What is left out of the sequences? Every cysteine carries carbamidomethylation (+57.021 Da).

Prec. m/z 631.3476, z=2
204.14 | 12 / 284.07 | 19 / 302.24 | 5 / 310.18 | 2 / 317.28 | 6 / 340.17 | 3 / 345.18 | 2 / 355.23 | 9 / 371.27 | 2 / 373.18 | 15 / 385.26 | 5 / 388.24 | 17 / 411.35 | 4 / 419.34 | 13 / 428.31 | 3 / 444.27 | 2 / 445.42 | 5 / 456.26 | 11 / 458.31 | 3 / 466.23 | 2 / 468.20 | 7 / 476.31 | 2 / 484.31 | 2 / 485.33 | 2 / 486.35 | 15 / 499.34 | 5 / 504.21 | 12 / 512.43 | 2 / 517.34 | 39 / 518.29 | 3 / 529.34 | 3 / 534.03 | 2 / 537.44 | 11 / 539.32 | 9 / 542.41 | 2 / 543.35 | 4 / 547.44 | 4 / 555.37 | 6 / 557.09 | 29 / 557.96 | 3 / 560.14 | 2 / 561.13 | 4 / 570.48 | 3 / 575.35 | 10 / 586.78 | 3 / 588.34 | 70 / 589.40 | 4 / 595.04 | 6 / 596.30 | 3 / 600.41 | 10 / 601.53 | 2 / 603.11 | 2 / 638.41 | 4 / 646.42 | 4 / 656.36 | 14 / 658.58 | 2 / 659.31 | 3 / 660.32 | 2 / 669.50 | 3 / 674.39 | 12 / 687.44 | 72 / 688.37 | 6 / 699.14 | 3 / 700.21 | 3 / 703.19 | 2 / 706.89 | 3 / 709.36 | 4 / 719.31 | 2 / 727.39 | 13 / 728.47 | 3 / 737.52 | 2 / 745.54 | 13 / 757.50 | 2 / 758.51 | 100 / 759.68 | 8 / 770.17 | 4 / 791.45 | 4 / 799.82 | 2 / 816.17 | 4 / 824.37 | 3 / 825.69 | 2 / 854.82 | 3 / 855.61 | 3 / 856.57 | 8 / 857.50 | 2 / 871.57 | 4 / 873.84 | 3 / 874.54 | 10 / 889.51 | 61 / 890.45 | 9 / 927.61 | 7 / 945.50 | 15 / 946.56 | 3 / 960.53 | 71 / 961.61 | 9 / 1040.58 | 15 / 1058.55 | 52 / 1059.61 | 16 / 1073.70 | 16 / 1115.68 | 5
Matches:
1. TSIAMAVAEAIGK [0.99]
Molecular formula: C54H96N14O18S
Theoretical neutral mass: 1260.6748 Da
Explained intensity: 76%
Bonds covered: 11 of 12
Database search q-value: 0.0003
From protein: Lon protease (lon, Q600B5)
Protein's organism: Mesomycoplasma hyopneumoniae
Order taken from the database: T1-S2
Matched peaks:
204.14	y2
284.07	b3-H2O
302.24	b3
317.28	y3
345.18	a4
355.23	b4-H2O
373.18	b4
388.24	y4
476.31	a5
486.35	b5-H2O
499.34	y5-H2O
504.21	b5
517.34	y5
518.29	y5 isotope
537.44	y11²⁺
575.35	b6
588.34	y6
589.40	y6 isotope
646.42	a7
656.36	b7-H2O
669.50	y7-H2O
674.39	b7
687.44	y7
688.37	y7 isotope
727.39	b8-H2O
728.47	b8-H2O isotope
745.54	b8
758.51	y8
759.68	y8 isotope
871.57	y9-H2O
874.54	b9
889.51	y9
890.45	y9 isotope
945.50	b10
946.56	b10 isotope
960.53	y10
961.61	y10 isotope
1040.58	b11-H2O
1058.55	b11
1059.61	b11 isotope
1073.70	y11
1115.68	b12

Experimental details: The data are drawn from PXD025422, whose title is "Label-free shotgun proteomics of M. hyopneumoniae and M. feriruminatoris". The study covers Mesomycoplasma hyopneumoniae 232 and Mycoplasma feriruminatoris. The sample: strain: 232; material: cells; medium: Hayflick medium without glucose with 0.5% sodium pyruvate; time: 48 h growth. The protein sample was treated with trypsin for digestion. These are CID spectra acquired on LTQ Orbitrap Velos. Fragment m/z values are accurate only to about 0.5.